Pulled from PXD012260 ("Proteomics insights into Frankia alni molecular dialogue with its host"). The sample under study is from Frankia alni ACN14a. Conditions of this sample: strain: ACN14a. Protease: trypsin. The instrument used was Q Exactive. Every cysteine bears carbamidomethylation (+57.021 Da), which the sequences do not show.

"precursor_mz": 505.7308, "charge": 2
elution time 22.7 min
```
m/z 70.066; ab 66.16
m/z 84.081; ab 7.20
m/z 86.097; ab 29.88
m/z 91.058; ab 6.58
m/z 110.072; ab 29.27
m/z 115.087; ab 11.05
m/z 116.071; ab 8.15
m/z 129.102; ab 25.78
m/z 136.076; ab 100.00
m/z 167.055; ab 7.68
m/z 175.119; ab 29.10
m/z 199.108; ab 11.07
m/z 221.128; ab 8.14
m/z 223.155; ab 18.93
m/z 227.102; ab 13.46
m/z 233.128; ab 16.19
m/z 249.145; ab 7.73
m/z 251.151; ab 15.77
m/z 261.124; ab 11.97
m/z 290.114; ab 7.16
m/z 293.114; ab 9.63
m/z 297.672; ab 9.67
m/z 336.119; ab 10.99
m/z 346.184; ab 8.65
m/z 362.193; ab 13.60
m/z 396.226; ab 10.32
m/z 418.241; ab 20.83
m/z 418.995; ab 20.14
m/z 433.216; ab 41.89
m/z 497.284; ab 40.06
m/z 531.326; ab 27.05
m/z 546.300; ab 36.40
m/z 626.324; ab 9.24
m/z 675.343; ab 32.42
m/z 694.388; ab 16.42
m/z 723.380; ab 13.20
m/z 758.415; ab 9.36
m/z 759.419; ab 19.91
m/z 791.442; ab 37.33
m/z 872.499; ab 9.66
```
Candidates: {"DGYEISGNR": "99%"}
Monoisotopic mass: 1009.4465 Da; Explained intensity: 35%; Cleavages seen: 5 of 8; Protein's organism: Frankia alni; Observed mass: 1009.447 Da; Order not fixed by the main ion series: D1-Y3, G7-N8
Explained peaks:
175.119: y1+ +R
346.184: y3+ +GN
433.216: y4+ +S
546.300: y5+ +I
675.343: y6+ +E
336.119: b3+ +DGY
86.097: immonium L/I
136.076: immonium Y